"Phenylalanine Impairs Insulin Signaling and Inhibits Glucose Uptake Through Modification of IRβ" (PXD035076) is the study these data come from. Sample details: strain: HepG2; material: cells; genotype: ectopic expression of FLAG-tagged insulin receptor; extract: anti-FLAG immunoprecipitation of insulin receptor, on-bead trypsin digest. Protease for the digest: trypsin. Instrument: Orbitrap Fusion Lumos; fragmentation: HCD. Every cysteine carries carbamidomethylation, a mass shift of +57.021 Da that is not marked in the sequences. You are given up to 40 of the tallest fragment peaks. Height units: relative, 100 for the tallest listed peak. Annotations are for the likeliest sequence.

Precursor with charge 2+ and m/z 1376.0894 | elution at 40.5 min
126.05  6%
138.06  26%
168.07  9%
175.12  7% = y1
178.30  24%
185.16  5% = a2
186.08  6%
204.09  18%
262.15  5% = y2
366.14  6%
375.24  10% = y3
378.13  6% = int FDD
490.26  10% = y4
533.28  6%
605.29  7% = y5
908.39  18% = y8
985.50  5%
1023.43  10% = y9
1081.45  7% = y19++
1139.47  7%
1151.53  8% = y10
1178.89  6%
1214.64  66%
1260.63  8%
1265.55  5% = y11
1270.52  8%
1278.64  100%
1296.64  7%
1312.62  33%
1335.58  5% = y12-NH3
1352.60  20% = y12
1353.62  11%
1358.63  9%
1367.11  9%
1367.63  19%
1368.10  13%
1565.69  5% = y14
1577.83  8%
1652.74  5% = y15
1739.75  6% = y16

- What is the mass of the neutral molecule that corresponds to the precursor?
  Multiplying (m/z − 1.00728) by 2 gives a neutral mass of 2750.164 Da.

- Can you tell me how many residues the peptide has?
  It contains 24 residues.

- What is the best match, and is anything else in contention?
  - LVFDDFCDSSNVSNKDSSEDDISR (prob. 99%)

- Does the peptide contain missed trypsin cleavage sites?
  Cleavage did not occur after K15; the total is 1.

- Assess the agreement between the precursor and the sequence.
  That is an error of +1.1 ppm, since the calculated m/z is 1376.0880.